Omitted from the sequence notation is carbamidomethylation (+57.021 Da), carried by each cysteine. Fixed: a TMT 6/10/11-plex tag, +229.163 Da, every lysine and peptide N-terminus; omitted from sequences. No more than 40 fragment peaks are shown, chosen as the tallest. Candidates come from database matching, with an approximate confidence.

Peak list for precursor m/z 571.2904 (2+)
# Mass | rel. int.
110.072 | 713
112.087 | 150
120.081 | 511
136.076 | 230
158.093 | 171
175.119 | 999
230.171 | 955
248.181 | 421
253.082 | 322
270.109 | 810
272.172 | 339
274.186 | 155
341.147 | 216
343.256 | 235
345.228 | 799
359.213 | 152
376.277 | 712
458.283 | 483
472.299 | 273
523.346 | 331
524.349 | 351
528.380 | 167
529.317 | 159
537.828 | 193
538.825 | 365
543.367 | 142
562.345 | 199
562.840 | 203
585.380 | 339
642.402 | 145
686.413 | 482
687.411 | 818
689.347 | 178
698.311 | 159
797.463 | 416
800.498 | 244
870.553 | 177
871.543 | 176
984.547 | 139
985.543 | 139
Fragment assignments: 175.12 (y1), 698.31 (y5), 689.35 (b4), 158.09 (y1-NH3), 341.15 (y5-NH3++), 112.09 (imm. R-NH3), 120.08 (imm. F), 230.17 (cleaved tag)
ID: VDMNFMR (prob. 0.98)
Modified residues: only the fixed ones
Calculated mass: 1140.5623 Da
Error: +3.5 ppm
Share of listed intensity explained: 24%
Backbone bonds with an ion: 3 of 6
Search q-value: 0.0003
Species: Rattus norvegicus
Order taken from the database: V1-D2, M3-N4, F5-M6

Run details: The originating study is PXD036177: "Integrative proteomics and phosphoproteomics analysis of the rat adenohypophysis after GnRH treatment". Sample organism: Rattus norvegicus. Experimental condition: material: adenohypophysis; multiplexed conditions: negative control and GnRH (gonadorelin) treated. enzyme=trypsin. Run on Q Exactive HF, fragmented with HCD.